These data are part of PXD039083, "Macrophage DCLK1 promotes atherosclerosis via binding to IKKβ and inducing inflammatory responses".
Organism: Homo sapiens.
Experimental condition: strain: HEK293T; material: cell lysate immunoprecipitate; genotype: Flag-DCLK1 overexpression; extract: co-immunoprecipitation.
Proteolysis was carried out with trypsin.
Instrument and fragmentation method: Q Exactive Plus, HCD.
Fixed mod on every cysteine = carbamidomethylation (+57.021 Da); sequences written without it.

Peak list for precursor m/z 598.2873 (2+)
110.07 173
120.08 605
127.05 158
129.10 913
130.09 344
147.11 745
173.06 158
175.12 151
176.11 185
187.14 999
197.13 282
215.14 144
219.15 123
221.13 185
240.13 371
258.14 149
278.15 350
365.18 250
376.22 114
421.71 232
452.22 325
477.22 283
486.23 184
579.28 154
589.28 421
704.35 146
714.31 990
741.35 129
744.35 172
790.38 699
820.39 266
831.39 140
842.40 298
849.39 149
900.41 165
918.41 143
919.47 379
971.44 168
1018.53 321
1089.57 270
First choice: [-17.0265]-QLEKDFSSMK (99%)
Modified residues: cyclisation to pyroglutamate on the N-terminus
Molecular formula: C52H82N12O18S
Mass error: +0.8 ppm
Explained intensity: 62%
From protein: Large ribosomal subunit protein uL3 (RPL3, P39023)
Residues: 145-154
Peaks accounted for: 120.08 [immonium F], 129.10 [y1-18], 130.09 [y1-17], 147.11 [y1], 197.13 [a2], 240.13 [int. EK-18], 258.14 [int. EK], 278.15 [y2], 365.18 [y3], 421.71 [y7^2+], 452.22 [y4], 477.22 [y8-18^2+], 486.23 [y8^2+], 579.28 [b5-18], 589.28 [prec-18^2+], 714.31 [y6], 744.35 [b6], 831.39 [b7], 842.40 [y7], 900.41 [b8-18], 918.41 [b8], 971.44 [y8]